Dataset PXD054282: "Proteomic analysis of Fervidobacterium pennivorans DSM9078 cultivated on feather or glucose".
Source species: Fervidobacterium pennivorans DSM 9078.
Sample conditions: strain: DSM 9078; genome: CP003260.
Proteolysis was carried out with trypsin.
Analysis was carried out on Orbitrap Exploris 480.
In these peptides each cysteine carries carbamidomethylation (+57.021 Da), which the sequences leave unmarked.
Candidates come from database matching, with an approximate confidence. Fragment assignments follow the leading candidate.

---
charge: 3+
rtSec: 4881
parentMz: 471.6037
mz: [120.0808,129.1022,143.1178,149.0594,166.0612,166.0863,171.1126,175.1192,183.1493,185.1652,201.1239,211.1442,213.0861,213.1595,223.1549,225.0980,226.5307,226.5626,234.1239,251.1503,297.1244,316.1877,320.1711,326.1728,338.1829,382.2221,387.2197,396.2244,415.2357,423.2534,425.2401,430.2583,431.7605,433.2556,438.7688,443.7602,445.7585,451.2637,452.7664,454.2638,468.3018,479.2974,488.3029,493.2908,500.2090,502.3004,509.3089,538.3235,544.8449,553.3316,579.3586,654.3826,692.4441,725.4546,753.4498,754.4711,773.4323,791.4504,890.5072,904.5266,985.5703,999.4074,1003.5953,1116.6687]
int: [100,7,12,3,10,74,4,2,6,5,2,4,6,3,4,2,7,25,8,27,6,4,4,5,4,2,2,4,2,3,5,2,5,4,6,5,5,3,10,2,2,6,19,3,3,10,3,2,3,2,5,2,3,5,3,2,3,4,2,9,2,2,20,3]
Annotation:
120.0808	immonium F
166.0863	y1
251.1503	b2
1003.5953	b9
502.3004	b9++
452.7664	b8++
904.5266	b8
297.1244	y2
213.0861	internal PD
425.2401	internal PDLV
185.1652	internal LV-CO
579.3586	b5
326.1728	internal PDL
443.7602	b8-H2O++
338.1829	b3
223.1549	a2
396.2244	b7++
433.2556	b4-H2O
320.1711	b3-H2O
213.1595	internal LV
493.2908	b9-H2O++
773.4323	b7-H2O
451.2637	b4
1116.6687	b10
387.2197	b7-H2O++
225.0980	internal HS
538.3235	internal PDLVI
454.2638	internal LKPD
201.1239	internal SL
Best candidate: IHSLKPDLVIMF (very strong, 99%)
Modified residues: none; Formula: C67H109N15O16S; Theoretical neutral mass: 1411.7897 Da; Error: -0.3 ppm; Explained intensity: 65%; Species: Fervidobacterium pennivorans; Precursor neutral mass: 1411.789 Da; Residues the ladder does not order: I1-H2, P6-D7